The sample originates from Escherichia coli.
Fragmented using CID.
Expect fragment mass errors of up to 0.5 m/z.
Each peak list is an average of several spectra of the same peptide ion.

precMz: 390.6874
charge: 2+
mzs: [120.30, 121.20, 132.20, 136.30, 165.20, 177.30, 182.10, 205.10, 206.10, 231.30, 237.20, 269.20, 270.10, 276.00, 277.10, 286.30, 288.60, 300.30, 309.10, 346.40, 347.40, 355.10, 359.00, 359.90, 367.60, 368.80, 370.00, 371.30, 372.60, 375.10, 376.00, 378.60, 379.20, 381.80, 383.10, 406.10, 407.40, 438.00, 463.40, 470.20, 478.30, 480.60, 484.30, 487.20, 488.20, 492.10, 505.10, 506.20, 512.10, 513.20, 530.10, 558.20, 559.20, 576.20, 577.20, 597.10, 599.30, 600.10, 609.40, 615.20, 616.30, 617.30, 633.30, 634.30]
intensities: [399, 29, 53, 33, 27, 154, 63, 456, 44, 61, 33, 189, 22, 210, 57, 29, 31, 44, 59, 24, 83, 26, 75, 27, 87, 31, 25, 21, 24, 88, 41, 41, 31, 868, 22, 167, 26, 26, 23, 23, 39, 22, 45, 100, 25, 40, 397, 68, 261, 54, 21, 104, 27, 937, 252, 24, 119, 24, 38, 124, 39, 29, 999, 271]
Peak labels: 182.10 (y(1)+), 205.10 (b(2)+), 269.20 (y(2)+), 276.00 (b(3)+), 375.10 (b(4)+), 381.80 (parent-H2O++), 406.10 (y(3)+), 487.20 (y(4)-H2O+), 488.20 (y(4)-H2O+ 13C), 505.10 (y(4)+), 506.20 (y(4)+ 13C), 512.10 (b(5)+), 513.20 (b(5)+ 13C), 558.20 (y(5)-H2O+), 559.20 (y(5)-H2O+ 13C), 576.20 (y(5)+), 577.20 (y(5)+ 13C), 599.30 (b(6)+), 615.20 (y(6)-H2O+), 616.30 (y(6)-H2O+ 13C), 633.30 (y(6)+), 634.30 (y(6)+ 13C)
Best candidate: FGAVHSY - 99%
Matched intensity: 74%